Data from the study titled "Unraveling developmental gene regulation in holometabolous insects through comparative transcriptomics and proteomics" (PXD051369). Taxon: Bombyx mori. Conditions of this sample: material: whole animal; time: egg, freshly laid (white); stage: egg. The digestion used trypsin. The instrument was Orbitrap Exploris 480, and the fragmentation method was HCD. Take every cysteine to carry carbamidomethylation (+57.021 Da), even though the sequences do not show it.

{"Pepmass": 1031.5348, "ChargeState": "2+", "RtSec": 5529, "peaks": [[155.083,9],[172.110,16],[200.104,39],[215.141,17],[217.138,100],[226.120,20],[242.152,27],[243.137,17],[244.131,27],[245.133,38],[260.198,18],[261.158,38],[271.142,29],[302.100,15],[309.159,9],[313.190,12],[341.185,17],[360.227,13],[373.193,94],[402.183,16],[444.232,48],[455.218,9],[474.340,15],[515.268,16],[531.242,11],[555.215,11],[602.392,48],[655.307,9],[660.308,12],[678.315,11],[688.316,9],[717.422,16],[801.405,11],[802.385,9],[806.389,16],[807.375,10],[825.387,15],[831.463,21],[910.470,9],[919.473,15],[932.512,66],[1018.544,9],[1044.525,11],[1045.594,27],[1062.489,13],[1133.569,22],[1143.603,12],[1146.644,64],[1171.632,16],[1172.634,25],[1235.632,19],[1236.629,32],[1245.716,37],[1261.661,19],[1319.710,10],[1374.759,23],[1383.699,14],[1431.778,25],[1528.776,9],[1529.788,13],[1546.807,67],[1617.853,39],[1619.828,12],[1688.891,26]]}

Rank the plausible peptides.
IETETNLKDVLSNMNVNK, probability 0.99

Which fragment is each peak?
a(2) = 215.141, b(2) = 243.137, y(2)-NH3 = 244.131, y(2) = 261.158, y(3) = 360.227, b(4)-H2O = 455.218, b(6) = 688.316, b(7) = 801.405, y(7) = 806.389, y(16)++ = 910.470, y(8) = 919.473, y(9) = 1018.544, b(9) = 1044.525, y(10) = 1133.569, b(10) = 1143.603, y(11) = 1261.661, y(12) = 1374.759
Apparently also in the isolation window: GEDKTFFPEEVSSM[Oxidation]VLTK, 2+, precursor 1030.50. Ions: b(3) = 302.100, b(5) = 531.242, b(6) = 678.315, b(7) = 825.387, y(11) = 1235.632